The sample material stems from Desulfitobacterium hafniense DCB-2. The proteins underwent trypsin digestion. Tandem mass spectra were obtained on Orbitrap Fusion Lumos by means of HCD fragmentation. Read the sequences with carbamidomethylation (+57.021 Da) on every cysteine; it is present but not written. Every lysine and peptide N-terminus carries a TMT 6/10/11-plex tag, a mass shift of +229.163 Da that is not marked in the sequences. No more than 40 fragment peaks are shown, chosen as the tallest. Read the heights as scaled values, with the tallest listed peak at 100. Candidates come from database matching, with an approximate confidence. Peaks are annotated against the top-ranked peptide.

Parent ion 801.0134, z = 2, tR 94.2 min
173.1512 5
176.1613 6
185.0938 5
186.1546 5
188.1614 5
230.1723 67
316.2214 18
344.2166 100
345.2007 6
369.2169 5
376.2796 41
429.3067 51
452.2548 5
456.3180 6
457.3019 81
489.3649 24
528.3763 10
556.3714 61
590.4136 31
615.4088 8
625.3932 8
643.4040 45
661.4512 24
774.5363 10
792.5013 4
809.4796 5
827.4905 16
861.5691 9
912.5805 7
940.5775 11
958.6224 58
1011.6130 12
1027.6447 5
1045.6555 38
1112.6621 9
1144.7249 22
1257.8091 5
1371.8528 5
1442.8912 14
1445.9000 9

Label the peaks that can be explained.
185.0938 -> int SP; 230.1723 -> cleaved tag; 316.2214 -> a(1)+; 344.2166 -> b(1)+; 369.2169 -> int PSLA; 376.2796 -> y(1)+; 429.3067 -> a(2)+; 457.3019 -> b(2)+; 489.3649 -> y(2)+; 528.3763 -> a(3)+; 556.3714 -> b(3)+; 590.4136 -> y(3)+; 615.4088 -> a(4)+; 625.3932 -> b(4)-H2O+; 643.4040 -> b(4)+; 661.4512 -> y(4)+; 774.5363 -> y(5)+; 792.5013 -> precursor-NH3++; 809.4796 -> b(6)-H2O+; 827.4905 -> b(6)+; 861.5691 -> y(6)+; 912.5805 -> a(7)+; 940.5775 -> b(7)+; 958.6224 -> y(7)+; 1011.6130 -> b(8)+; 1027.6447 -> y(8)-H2O+; 1045.6555 -> y(8)+; 1112.6621 -> b(9)+; 1144.7249 -> y(9)+; 1257.8091 -> y(10)+

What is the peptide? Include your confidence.
NIVSPSLATLK
How sure: very strong
Not ruled out: none

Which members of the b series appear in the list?
b1, b2, b3, b4, b6, b7, b8 and b9.

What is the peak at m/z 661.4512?
At m/z 661.4512 the ion is y(4)+, which denotes the last 4 residues (ATLK), charge 1+.

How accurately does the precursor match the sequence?
Theoretical m/z 801.0055; mass error +9.8 ppm.